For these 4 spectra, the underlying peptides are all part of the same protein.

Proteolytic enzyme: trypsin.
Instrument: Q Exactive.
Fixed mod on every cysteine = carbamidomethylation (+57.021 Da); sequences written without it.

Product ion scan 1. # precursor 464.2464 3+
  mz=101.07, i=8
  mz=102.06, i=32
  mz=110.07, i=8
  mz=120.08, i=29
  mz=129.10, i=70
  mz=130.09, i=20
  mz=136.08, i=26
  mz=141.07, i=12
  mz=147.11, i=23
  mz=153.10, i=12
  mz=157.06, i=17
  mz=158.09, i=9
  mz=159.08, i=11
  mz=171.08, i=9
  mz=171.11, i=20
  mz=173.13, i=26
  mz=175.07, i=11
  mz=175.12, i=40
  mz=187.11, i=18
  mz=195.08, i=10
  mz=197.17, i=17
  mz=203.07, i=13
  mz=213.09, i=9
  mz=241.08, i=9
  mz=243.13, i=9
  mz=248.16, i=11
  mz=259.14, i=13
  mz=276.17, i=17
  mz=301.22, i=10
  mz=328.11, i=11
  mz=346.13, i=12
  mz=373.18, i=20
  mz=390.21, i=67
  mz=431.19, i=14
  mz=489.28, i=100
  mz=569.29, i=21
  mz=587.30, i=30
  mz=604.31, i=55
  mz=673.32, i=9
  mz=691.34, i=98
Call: KIEESISDVNTR
ID confidence: firm
Runners-up: none
What each peak is: imm E 102.06, y1-NH3 158.09, internal SD-CO 175.07, y1 175.12, internal SD 203.07, internal IE 243.13, y2-NH3 259.14, y2 276.17, internal EES-H2O 328.11, internal EES 346.13, y3-NH3 373.18, y3 390.21, y4 489.28, b5-H2O 569.29, b5 587.30, y5 604.31, y6-H2O 673.32, y6 691.34

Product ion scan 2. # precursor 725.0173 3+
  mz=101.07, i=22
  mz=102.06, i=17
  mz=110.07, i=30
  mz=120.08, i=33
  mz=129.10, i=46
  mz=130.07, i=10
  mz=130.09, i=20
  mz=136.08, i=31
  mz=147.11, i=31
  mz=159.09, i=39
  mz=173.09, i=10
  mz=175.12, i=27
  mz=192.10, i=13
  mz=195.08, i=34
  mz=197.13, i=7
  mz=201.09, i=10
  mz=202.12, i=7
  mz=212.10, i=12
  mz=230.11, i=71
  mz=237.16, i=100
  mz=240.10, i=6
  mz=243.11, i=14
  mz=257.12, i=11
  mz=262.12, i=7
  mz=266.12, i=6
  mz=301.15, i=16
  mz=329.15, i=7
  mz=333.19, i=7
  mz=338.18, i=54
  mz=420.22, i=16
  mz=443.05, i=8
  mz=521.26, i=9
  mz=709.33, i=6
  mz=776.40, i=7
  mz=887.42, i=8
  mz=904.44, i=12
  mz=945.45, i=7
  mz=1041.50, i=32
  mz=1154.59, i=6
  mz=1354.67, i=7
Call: TQAEQNFAEIHQNLESWK
ID confidence: firm
Runners-up: none
What each peak is: imm Q 101.07, imm E 102.06, imm H 110.07, imm F 120.08, y1-H2O 129.10, y1-NH3 130.09, y1 147.11, imm W 159.09, internal AE-CO 173.09, internal AE 201.09, a2 202.12, b2-H2O 212.10, b2 230.11, internal QN 243.11, internal NF 262.12, internal HQ 266.12, b3 301.15, internal QAE 329.15, y2 333.19, y3 420.22, y8 2+ 521.26, y6 776.40, y7-NH3 887.42, y7 904.44, y8 1041.50, y9 1154.59, y11 1354.67

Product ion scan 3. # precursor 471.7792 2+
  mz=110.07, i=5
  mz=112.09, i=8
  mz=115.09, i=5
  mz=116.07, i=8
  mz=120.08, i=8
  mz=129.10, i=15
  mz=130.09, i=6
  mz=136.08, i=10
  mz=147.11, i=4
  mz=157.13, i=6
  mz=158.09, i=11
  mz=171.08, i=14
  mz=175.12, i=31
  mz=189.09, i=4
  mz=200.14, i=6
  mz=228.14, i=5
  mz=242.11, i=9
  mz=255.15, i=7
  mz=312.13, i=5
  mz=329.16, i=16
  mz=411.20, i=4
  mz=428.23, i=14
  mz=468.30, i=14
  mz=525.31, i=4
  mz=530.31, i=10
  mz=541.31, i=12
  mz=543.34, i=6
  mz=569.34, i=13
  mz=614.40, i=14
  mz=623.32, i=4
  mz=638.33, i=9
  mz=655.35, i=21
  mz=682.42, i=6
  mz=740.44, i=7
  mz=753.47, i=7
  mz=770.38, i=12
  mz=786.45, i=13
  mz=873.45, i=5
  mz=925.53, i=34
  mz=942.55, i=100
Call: RGDVLNIR
ID confidence: firm
Runners-up: none
What each peak is: imm R-NH3 112.09, y1-NH3 158.09, y1 175.12, b3-NH3 312.13, b3 329.16, b4-NH3 411.20, b4 428.23, b5 541.31, y5 614.40, b6-NH3 638.33, b6 655.35, y7 786.45, precursor 942.55

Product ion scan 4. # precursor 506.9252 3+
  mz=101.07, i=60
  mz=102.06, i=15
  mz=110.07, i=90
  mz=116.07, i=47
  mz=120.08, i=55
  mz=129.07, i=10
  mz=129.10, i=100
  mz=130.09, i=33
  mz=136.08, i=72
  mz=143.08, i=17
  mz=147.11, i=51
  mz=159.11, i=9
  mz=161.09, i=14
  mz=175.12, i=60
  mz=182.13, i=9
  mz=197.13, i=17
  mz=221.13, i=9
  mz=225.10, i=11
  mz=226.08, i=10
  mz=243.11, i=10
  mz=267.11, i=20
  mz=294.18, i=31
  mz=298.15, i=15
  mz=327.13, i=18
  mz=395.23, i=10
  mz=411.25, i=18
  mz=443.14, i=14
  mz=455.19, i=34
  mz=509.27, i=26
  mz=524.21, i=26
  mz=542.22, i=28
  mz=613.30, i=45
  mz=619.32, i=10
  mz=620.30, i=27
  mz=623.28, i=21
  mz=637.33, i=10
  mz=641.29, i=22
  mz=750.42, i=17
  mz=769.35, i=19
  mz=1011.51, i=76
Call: STEHSVQIQNTFK
ID confidence: firm
Runners-up: none
What each peak is: imm Q 101.07, imm E 102.06, imm H 110.07, imm F 120.08, y1-H2O 129.10, y1-NH3 130.09, y1 147.11, a2 161.09, internal HS 225.10, internal QN 243.11, internal EH 267.11, y2 294.18, y3 395.23, b4 455.19, y4 509.27, b5-H2O 524.21, b5 542.22, b11 2+ 613.30, y5-H2O 619.32, y5-NH3 620.30, b6-H2O 623.28, y5 637.33, b6 641.29, y6 750.42, b7 769.35

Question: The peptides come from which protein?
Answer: Uncharacterized protein (FUT82_04485, A0A0B7GW31, Treponema phagedenis).

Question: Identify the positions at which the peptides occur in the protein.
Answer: STEHSVQIQNTFK (322-334), RGDVLNIR (496-503), TQAEQNFAEIHQNLESWK (637-654), KIEESISDVNTR (918-929).

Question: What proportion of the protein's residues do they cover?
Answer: They cover 5% of the protein, 51 of its 1103 residues.